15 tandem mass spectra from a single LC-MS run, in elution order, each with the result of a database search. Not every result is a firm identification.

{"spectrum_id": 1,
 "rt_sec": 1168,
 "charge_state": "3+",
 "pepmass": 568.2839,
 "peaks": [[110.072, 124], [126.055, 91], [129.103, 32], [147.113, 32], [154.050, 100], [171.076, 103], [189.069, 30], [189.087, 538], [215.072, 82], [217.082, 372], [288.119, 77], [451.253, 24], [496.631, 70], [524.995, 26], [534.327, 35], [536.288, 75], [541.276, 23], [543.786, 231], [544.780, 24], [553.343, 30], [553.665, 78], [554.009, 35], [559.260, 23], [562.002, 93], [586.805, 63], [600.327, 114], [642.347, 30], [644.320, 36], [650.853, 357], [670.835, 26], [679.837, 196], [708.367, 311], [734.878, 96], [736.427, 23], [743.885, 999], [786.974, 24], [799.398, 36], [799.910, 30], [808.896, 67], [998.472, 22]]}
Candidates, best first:
- SEADTLPRSGEQERK, 0.90
Molecular formula: C68H115N23O28; Theoretical neutral mass: 1701.8282 Da; Error: +1.0 ppm; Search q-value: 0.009; Organism: Mus musculus; Residues the ladder does not order: S1-E2, P7-R14
Fragment ions: y1-H2O+ = 129.10 | y1+ = 147.11 | a2+ = 189.09 | b2+ = 217.08 | b3+ = 288.12 | y9++ = 543.79 | y10++ = 600.33 | y11++ = 650.85 | y12++ = 708.37 | y13-H2O++ = 734.88 | y13++ = 743.89 | y14-H2O++ = 799.40

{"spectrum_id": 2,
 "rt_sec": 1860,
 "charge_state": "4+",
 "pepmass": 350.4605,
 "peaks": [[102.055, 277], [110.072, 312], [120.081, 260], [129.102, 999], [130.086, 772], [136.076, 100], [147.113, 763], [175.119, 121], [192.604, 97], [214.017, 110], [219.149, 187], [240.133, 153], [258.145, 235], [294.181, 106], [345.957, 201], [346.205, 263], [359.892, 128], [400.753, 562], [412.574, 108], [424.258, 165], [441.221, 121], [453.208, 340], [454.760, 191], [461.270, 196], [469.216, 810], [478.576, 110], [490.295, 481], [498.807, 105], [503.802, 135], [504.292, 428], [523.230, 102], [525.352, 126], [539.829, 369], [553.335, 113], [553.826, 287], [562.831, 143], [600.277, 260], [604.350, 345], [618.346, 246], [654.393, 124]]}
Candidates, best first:
- QGRSGLIRGVVEK, 0.90
Molecular formula: C59H107N21O18; Theoretical neutral mass: 1397.8103 Da; Error: +1.9 ppm; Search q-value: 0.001; Residues the ladder does not order: G2-L6, I7-E12
Fragment ions: immonium E = 102.06 | y1-H2O+ = 129.10 | y1-NH3+ = 130.09 | y1+ = 147.11 | y2-H2O+ = 258.15 | parent-H2O++++ = 345.96 | parent-NH3++++ = 346.21 | y7++ = 400.75 | y12+++ = 424.26 | b9-NH3++ = 454.76 | b5-NH3+ = 469.22 | b10-H2O++ = 503.80 | b10-NH3++ = 504.29 | b11-H2O++ = 553.34 | b11-NH3++ = 553.83 | b12-NH3++ = 618.35

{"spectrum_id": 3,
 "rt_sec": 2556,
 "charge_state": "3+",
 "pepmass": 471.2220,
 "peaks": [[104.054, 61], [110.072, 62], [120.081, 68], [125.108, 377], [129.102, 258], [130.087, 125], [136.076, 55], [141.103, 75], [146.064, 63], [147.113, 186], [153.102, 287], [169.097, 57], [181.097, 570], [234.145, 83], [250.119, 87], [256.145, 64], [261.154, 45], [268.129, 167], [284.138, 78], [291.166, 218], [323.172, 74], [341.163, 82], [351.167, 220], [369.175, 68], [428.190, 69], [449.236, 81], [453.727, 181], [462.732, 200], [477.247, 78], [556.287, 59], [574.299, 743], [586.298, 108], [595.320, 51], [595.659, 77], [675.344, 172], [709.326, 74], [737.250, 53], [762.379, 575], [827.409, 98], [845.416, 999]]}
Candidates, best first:
- (+42.01)-MEHHCGLITSNK, 0.90
Molecular formula: C58H94N18O19S2; Theoretical neutral mass: 1410.6384 Da; Error: +4.1 ppm; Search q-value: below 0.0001; Organism: Mus musculus; Residues the ladder does not order: M1-G6, T9-S10
Fragment ions: immonium M = 104.05 | immonium H = 110.07 | y1-H2O+ = 129.10 | y1-NH3+ = 130.09 | a1+ = 146.06 | y1+ = 147.11 | y2+ = 261.15 | y4+ = 449.24 | b6+ = 737.25

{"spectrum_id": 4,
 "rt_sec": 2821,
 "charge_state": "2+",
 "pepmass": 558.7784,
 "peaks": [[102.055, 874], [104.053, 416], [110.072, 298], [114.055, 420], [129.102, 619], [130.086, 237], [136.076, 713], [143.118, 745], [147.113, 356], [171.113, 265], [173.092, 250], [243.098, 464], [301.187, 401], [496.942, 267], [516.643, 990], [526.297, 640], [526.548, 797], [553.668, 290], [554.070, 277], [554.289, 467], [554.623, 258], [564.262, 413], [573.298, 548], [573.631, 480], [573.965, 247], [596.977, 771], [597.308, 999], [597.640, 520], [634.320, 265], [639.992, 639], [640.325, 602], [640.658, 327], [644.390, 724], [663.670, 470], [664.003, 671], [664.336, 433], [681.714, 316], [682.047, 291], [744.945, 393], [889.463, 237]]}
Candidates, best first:
- DPMEPPRFK, 0.90
Molecular formula: C50H77N13O14S; Theoretical neutral mass: 1115.5434 Da; Error: -1.0 ppm; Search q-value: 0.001; Organism: Mus musculus; Residues the ladder does not order: D1-E4, P5-F8
Fragment ions: immonium E = 102.06 | immonium M = 104.05 | y1-H2O+ = 129.10 | y1-NH3+ = 130.09 | y1+ = 147.11 | y5+ = 644.39

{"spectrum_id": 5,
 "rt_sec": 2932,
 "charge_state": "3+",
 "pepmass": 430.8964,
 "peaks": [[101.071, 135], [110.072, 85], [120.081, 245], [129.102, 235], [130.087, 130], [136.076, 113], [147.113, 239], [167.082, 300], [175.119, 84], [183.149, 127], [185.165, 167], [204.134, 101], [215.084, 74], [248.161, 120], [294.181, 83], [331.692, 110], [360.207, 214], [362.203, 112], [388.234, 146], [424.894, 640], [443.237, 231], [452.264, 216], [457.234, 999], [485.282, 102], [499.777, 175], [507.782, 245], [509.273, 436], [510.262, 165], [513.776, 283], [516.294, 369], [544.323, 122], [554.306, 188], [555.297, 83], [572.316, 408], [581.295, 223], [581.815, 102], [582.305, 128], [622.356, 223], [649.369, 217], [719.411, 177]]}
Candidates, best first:
- QMQQIRMSLR, 0.99
Molecular formula: C52H95N19O15S2; Theoretical neutral mass: 1289.6696 Da; Error: -1.8 ppm; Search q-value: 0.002; Organism: Mus musculus; Residues the ladder does not order: R6-L9
Fragment ions: a1+ = 101.07 | y1+ = 175.12 | y5++ = 331.69 | y6++ = 388.23 | parent-H2O+++ = 424.89 | y7++ = 452.26 | y8-NH3++ = 507.78 | y8++ = 516.29 | y9++ = 581.82
Probable co-eluting peptide: QRISSPLFNTK (3+), giving y1+ = 147.11 | y2+ = 248.16 | y3+ = 362.20 | b4+ = 485.28 | y4+ = 509.27 | b5+ = 572.32 | y5+ = 622.36 | y6+ = 719.41

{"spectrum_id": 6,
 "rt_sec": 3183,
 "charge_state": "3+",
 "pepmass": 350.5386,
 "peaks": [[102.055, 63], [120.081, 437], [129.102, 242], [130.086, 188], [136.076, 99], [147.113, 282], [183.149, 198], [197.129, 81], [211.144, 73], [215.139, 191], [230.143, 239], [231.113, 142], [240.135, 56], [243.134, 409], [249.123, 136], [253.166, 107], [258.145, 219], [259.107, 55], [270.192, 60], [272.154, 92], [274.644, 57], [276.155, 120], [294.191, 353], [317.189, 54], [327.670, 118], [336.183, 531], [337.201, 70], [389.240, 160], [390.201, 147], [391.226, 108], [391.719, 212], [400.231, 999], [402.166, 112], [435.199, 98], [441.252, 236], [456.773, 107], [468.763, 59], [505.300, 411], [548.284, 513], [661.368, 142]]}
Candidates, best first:
- LYRVEIEK, 0.98
Molecular formula: C48H80N12O14; Theoretical neutral mass: 1048.5917 Da; Error: +2.2 ppm; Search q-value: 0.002; Organism: Mus musculus; Residues the ladder does not order: Y2-E5
Fragment ions: immonium E = 102.06 | y1-H2O+ = 129.10 | y1-NH3+ = 130.09 | immonium Y = 136.08 | y1+ = 147.11 | y2-H2O+ = 258.15 | y2+ = 276.16 | y3+ = 389.24 | y7++ = 468.76 | b5+ = 661.37

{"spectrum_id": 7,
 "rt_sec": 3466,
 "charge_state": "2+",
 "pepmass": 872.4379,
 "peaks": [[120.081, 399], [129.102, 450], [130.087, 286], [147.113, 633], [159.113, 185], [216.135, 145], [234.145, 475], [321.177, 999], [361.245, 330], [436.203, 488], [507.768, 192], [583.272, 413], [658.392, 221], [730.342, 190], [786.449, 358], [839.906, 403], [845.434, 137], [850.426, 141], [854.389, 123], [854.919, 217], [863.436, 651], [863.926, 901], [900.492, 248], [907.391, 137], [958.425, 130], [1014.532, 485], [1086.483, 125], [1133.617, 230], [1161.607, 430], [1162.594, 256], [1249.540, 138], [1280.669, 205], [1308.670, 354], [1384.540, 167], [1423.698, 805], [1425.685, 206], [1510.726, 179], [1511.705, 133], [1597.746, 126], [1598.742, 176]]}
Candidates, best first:
- SVTRTIQNNFFDSSK, 0.99
Molecular formula: C75H118N22O26; Theoretical neutral mass: 1742.8588 Da; Error: +1.4 ppm; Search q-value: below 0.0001; Organism: Mus musculus; Residues the ladder does not order: S1-I6
Fragment ions: immonium F = 120.08 | y1-H2O+ = 129.10 | y1-NH3+ = 130.09 | y1+ = 147.11 | a2+ = 159.11 | y2-H2O+ = 216.14 | y2+ = 234.15 | y3+ = 321.18 | y4+ = 436.20 | b9++ = 507.77 | y5+ = 583.27 | b6+ = 658.39 | y6+ = 730.34 | b7+ = 786.45 | parent-H2O++ = 863.44 | parent-NH3++ = 863.93 | b8+ = 900.49 | y8+ = 958.43 | b9+ = 1014.53 | y9+ = 1086.48 | b10+ = 1161.61 | a11+ = 1280.67 | b11+ = 1308.67 | b12+ = 1423.70 | b13+ = 1510.73 | b14+ = 1597.75 | b14+ isotope = 1598.74

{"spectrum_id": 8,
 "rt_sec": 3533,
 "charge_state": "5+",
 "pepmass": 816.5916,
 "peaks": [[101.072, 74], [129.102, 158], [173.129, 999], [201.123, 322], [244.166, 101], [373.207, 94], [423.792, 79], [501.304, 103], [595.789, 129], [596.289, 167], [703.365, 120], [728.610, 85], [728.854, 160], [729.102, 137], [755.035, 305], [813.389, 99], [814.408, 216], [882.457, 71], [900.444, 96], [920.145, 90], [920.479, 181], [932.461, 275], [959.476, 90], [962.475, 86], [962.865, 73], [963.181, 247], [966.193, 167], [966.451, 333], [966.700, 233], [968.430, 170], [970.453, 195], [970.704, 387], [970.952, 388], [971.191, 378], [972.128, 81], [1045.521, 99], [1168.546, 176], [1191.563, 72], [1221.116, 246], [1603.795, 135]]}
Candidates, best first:
- TVSSASRMFSNPDNGSPAMTHRNLTSSSLNDISDKPEK, 0.60
Fragment ions: y1-H2O+ = 129.10 | a2+ = 173.13 | b2+ = 201.12 | y3+ = 373.21 | y4+ = 501.30 | y6+ = 703.37 | y22+++ = 814.41 | y25+++ = 900.44 | y9+ = 1045.52 | b11+ = 1168.55 | y22++ = 1221.12

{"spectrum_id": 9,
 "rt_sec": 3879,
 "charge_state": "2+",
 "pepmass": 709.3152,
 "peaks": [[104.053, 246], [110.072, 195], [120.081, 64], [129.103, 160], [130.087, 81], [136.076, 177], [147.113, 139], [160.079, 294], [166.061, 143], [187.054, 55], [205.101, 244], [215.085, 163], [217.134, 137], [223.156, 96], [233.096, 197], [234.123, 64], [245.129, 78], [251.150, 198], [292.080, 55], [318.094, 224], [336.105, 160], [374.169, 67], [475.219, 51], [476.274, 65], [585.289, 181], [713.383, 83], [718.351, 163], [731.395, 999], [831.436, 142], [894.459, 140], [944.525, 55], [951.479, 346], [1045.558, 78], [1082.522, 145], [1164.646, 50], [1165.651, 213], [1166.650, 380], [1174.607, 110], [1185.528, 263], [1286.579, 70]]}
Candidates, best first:
- MTCMGYPGTTLDK, 0.99
Molecular formula: C59H96N14O20S3; Theoretical neutral mass: 1416.6087 Da; Error: +5.0 ppm; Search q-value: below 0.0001; Organism: Mus musculus; Residues the ladder does not order: P7-T9, T10-D12
Fragment ions: immonium M = 104.05 | y1-H2O+ = 129.10 | y1-NH3+ = 130.09 | immonium Y = 136.08 | y1+ = 147.11 | a2+ = 205.10 | b2-H2O+ = 215.09 | b2+ = 233.10 | int(CMG) = 292.08 | b3-H2O+ = 318.09 | b3+ = 336.11 | y4+ = 476.27 | int(PGTTLD) = 585.29 | y7-H2O+ = 713.38 | y7+ = 731.40 | y8+ = 894.46 | y9+ = 951.48 | y10+ = 1082.52 | y11+ = 1185.53 | y12+ = 1286.58

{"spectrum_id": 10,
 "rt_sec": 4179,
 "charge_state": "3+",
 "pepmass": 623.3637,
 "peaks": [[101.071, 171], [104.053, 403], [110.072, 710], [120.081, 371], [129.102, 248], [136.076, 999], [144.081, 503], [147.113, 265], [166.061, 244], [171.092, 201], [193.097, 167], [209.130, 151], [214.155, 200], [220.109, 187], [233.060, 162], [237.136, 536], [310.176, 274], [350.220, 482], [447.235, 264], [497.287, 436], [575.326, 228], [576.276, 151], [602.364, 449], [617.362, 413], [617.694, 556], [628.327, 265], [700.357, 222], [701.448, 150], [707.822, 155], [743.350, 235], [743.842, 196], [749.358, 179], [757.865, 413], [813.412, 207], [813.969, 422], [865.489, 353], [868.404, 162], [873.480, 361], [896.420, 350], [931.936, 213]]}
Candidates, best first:
- QISVRGIAGLGDVAEVRK, 0.60
Fragment ions: a1+ = 101.07 | y1-H2O+ = 129.10 | y1+ = 147.11 | a2+ = 214.16 | b12-H2O++ = 575.33 | y5+ = 602.36 | parent-H2O+++ = 617.36 | parent-NH3+++ = 617.69 | y16++ = 813.97 | b9-NH3+ = 865.49 | y8+ = 873.48
Probable co-eluting peptide: VHLFMAGGYDDRIPENVEHYK (4+), giving b2+ = 237.14 | y2+ = 310.18 | b3+ = 350.22 | y3+ = 447.24 | b4+ = 497.29 | y4+ = 576.28 | b5+ = 628.33 | b8+ = 813.41

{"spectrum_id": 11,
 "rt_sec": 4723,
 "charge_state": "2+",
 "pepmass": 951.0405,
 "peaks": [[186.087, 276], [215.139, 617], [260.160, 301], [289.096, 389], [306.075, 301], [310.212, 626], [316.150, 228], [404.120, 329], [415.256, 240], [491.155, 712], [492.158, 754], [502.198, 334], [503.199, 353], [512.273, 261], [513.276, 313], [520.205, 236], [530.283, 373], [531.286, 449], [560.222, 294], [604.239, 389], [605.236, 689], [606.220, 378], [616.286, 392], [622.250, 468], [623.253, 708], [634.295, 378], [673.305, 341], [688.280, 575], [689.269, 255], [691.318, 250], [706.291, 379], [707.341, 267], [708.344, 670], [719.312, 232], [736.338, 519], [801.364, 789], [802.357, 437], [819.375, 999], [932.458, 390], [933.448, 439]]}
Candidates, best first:
- LATQLTGPVMPIRNVYK, 0.60
Fragment ions: nothing assigned

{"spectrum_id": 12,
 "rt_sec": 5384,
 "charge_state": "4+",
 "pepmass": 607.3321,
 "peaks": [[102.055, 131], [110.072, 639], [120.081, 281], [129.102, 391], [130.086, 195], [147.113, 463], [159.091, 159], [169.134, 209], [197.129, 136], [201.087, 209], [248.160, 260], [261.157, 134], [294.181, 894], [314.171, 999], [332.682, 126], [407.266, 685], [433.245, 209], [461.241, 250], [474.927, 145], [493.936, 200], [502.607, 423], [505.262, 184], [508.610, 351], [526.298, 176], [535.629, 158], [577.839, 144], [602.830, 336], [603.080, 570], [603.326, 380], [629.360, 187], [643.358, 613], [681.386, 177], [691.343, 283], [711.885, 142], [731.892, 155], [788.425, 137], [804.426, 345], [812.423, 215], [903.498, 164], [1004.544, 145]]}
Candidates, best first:
- ERNIRALLSTMHTVLWAGETK, 0.90
Molecular formula: C106H176N32O31S; Theoretical neutral mass: 2425.2900 Da; Error: +3.8 ppm; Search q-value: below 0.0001; Organism: Mus musculus; Residues the ladder does not order: E1-T10, A17-E19
Fragment ions: a1+ = 102.06 | immonium H = 110.07 | y1-H2O+ = 129.10 | y1-NH3+ = 130.09 | y1+ = 147.11 | immonium W = 159.09 | y2+ = 248.16 | b12+++ = 474.93 | y5+ = 505.26 | b13+++ = 508.61 | b10++ = 577.84 | parent-H2O++++ = 602.83 | parent-NH3++++ = 603.08 | parent-NH3++++ isotope = 603.33 | b11++ = 643.36 | y6+ = 691.34 | b12++ = 711.89 | y7+ = 804.43 | y8+ = 903.50 | y9+ = 1004.54

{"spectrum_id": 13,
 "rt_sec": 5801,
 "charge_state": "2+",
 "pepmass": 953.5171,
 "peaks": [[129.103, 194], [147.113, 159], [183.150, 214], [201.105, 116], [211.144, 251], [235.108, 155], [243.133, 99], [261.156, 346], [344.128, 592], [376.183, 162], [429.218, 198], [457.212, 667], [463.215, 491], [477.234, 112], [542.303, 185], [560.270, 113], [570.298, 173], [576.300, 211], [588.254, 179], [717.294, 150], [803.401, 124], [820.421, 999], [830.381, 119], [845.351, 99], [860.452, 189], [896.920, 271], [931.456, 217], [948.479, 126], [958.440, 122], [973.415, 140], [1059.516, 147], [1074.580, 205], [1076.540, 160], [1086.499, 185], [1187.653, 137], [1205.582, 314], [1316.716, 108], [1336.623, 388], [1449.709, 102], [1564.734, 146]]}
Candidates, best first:
- AYLELEITLSQEQIQK, 0.90
Molecular formula: C85H140N20O29; Theoretical neutral mass: 1905.0095 Da; Error: +5.3 ppm; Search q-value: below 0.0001; Organism: Mus musculus; Residues the ladder does not order: A1-Y2, L3-E4, T8-L9, S10-Q15
Fragment ions: y1-H2O+ = 129.10 | y1+ = 147.11 | b2+ = 235.11 | b4+ = 477.23 | y7+ = 860.45 | y9+ = 1074.58 | y10+ = 1187.65 | y11+ = 1316.72

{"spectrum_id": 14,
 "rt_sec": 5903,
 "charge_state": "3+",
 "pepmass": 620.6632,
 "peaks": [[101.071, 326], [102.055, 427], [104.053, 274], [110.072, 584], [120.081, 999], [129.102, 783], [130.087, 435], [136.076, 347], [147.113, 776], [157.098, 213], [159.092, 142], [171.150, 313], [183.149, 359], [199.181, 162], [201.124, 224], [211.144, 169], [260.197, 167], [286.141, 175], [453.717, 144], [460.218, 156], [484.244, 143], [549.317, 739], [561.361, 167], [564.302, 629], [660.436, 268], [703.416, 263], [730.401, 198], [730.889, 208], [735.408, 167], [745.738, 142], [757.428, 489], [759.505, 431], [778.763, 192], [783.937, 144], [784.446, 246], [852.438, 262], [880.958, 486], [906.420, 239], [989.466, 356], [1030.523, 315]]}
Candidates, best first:
- VGEDLRQDMLALQMIK, 0.90
Molecular formula: C79H138N22O25S2; Theoretical neutral mass: 1858.9645 Da; Error: +1.8 ppm; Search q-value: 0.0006; Organism: Mus musculus; Residues the ladder does not order: D4-L10, A11-M14
Fragment ions: immonium Q = 101.07 | immonium E = 102.06 | immonium M = 104.05 | a2+ = 129.10 | y1-NH3+ = 130.09 | y1+ = 147.11 | b2+ = 157.10 | y2+ = 260.20 | b3+ = 286.14 | y6+ = 703.42 | y14++ = 852.44 | y15++ = 880.96

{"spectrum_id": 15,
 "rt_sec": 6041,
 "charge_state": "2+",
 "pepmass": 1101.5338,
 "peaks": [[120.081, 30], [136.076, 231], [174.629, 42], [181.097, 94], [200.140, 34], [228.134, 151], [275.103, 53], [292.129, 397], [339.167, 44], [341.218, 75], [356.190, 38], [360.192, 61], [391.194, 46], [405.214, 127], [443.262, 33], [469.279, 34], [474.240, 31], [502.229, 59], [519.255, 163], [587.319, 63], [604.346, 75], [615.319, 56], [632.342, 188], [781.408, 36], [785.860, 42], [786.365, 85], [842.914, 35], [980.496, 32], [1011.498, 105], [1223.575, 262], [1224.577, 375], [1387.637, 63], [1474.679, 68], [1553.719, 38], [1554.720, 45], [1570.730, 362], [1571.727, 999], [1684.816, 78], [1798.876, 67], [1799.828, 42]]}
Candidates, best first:
- YQLNLPSYPDTECVYRLQ, 0.90
Molecular formula: C99H148N24O31S; Theoretical neutral mass: 2201.0463 Da; Error: +3.1 ppm; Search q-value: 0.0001; Organism: Mus musculus; Residues the ladder does not order: Y1-Q2, P6-Y8, P9-D10, T11-E12, C13-Q18
Fragment ions: immonium Y = 136.08 | int(LN-CO) = 200.14 | int(LN) = 228.13 | b2-NH3+ = 275.10 | b2+ = 292.13 | int(LNL) = 341.22 | b3+ = 405.21 | int(QLNL) = 469.28 | b4-NH3+ = 502.23 | b4+ = 519.26 | a5+ = 604.35 | b5-NH3+ = 615.32 | b5+ = 632.34 | y6+ = 781.41 | y13++ = 785.86 | y8+ = 1011.50 | y10+ = 1223.58 | y10+ isotope = 1224.58 | y13-NH3+ = 1553.72 | y13-NH3+ isotope = 1554.72 | y13+ = 1570.73

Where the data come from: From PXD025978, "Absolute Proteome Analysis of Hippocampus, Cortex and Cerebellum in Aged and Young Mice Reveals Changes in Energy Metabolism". The material is from Mus musculus. The peptides come from proteins digested with trypsin. Fragment spectra were generated by HCD and measured on Q Exactive HF.